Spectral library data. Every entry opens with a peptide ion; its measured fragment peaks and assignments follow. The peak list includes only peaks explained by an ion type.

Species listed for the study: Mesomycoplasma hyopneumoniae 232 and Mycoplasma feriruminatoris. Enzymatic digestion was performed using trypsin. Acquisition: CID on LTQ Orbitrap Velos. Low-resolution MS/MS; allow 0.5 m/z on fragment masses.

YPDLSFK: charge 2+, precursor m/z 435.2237
147.0 7 y1
233.1 10 a2
261.1 8 b2
344.9 2 y6-H2O++
353.8 100 y6++
359.1 2 b3-NH3
376.3 3 b3
381.2 8 y3
494.3 9 y4
495.3 2 y4 iso1
609.3 56 y5
610.4 14 y5 iso1
688.5 2 y6-H2O
706.4 84 y6
707.4 27 y6 iso1
Estimated confidence: confident

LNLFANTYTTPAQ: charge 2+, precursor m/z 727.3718
315.2 100 y3
341.3 11 b3
416.3 25 y4
488.4 14 b4
517.3 20 y5
531.4 10 a5
542.3 12 b5-NH3
559.4 19 b5
656.4 24 b6-NH3
673.4 29 b6
680.4 80 y6
681.5 13 y6 iso1
756.4 12 b7-H2O
757.5 44 b7-NH3
774.5 32 b7
781.4 50 y7
895.5 37 y8
896.5 12 y8 iso1
920.5 26 b8-NH3
937.6 26 b8
948.5 10 y9-H2O
966.5 23 y9
1038.5 36 b9
1121.6 49 b10-H2O
1122.6 41 b10-H2O iso1
1139.6 100 b10
1140.7 22 b10 iso1
1289.8 22 b12-H2O
1290.7 12 b12-H2O iso1
1307.7 20 b12
Estimated confidence: confident

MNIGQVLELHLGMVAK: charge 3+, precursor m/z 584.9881
246.1 10 b2
359.1 3 b3
378.4 2 y7++
399.2 2 b4-NH3
490.4 3 y9-H2O++
499.3 5 y9++
503.6 3 y14+++
505.2 4 y5
506.3 1 y5 iso1
527.2 2 b5-NH3
556.0 17 y10++
605.5 17 y11++
618.5 4 y6
626.3 2 b6-NH3
669.6 9 y12++
698.1 100 y13++
754.7 67 y14++
811.7 33 y15++
868.6 4 y8
869.6 2 y8 iso1
997.7 3 y9
998.9 1 y9 iso1
1110.7 2 y10
Estimated confidence: confident

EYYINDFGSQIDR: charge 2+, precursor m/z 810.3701
265.1 5 a2
290.1 6 y2
293.1 7 b2
403.2 8 y3
438.1 18 b3-H2O
456.2 13 b3
457.2 6 b3 iso1
531.3 10 y4
541.2 4 a4
551.2 11 b4-H2O
569.3 4 b4
618.3 21 y5
657.4 4 y6-H2O
675.3 70 y6
676.4 11 y6 iso1
780.4 18 b6-H2O
822.4 35 y7
823.4 11 y7 iso1
928.5 8 b7-NH3
937.4 36 y8
938.4 15 y8 iso1
945.4 7 b7
1033.5 4 y9-H2O
1034.5 11 y9-NH3
1035.6 5 y9-NH3 iso1
1051.5 100 y9
1052.5 30 y9 iso1
1147.6 4 y10-NH3
1164.6 29 y10
1165.6 10 y10 iso1
1327.6 12 y11
1328.7 6 y11 iso1
Estimated confidence: confident